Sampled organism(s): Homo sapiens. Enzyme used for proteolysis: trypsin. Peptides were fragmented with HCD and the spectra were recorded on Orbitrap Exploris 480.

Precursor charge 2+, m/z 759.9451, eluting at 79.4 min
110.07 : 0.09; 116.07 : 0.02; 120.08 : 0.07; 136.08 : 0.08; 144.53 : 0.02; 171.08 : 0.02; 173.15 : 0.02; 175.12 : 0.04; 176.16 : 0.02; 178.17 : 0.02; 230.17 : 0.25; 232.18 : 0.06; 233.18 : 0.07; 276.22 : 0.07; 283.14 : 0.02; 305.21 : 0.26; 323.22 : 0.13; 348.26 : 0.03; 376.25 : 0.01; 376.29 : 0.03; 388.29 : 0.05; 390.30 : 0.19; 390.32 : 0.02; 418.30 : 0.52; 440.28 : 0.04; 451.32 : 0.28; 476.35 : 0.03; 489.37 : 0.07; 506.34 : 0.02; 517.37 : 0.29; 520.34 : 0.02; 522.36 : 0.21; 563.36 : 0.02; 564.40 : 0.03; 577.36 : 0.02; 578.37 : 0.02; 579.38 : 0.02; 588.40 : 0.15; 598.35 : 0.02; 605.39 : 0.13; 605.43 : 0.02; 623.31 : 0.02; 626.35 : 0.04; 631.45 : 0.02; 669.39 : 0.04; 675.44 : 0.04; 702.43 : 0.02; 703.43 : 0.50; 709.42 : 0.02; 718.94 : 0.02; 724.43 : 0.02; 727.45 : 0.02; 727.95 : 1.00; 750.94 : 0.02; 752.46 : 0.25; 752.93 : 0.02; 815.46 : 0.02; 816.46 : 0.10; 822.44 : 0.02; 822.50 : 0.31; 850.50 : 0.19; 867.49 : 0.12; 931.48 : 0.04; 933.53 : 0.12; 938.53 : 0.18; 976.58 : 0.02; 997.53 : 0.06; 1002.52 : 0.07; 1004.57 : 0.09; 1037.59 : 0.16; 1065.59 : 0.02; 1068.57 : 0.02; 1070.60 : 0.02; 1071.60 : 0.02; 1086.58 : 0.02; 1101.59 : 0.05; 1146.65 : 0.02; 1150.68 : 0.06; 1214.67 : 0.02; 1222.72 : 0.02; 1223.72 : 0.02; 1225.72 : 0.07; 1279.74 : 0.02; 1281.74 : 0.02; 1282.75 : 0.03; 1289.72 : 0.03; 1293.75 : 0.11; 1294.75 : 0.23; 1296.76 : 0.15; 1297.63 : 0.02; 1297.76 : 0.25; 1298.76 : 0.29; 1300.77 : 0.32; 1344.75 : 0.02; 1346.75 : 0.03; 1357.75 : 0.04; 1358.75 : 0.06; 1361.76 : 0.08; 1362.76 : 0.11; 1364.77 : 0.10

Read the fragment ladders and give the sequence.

The precursor sits at m/z 759.9451 with charge 2+, so the neutral mass is 1517.876 Da.

Stepping through the y ions from the C-terminus, beginning from water plus a proton (19.018):
y1 451.32: +432.30 = K(+304.21)
y2 522.36: +71.04 = A
y3 669.39: +147.03 = M(+15.99)
y4 816.46: +147.07 = F
y5 931.48: +115.02 = D
y6 1002.52: +71.04 = A
y7 1101.59: +99.07 = V
Gap between the last y ion and the whole peptide (MH+): 417.29 = L/I with the terminal +304.21

b-ion ladder, read starting at the N-terminus, from a single proton (1.007):
b1 418.30: +417.29 = L/I with the terminal +304.21
b2 517.37: +99.07 = V
b3 588.40: +71.03 = A
b4 703.43: +115.03 = D
b5 850.50: +147.07 = F
b6 997.53: +147.03 = M(+15.99)
b7 1068.57: +71.04 = A
Last b ion to whole peptide (MH+, less water): 432.30 = K(+304.21)

For the matched peptide, [+304.2071]-LVADFM[+15.9949]AK[+304.2071], the calculated mass is 1517.877 Da. These steps cannot tell L from I.

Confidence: 99%
Marked peaks:
120.08  imm. F
305.21  tag ion
390.30  a1
418.30  b1
451.32  y1
489.37  a2
517.37  b2
522.36  y2
588.40  b3
605.39  y3-CH4SO
669.39  y3
675.44  a4
703.43  b4
727.95  parent-CH4SO 2+
750.94  parent-H2O 2+
752.46  y4-CH4SO
816.46  y4
822.50  a5
850.50  b5
867.49  y5-CH4SO
931.48  y5
933.53  b6-CH4SO
938.53  y6-CH4SO
997.53  b6
1002.52  y6
1004.57  b7-CH4SO
1037.59  y7-CH4SO
1068.57  b7
1101.59  y7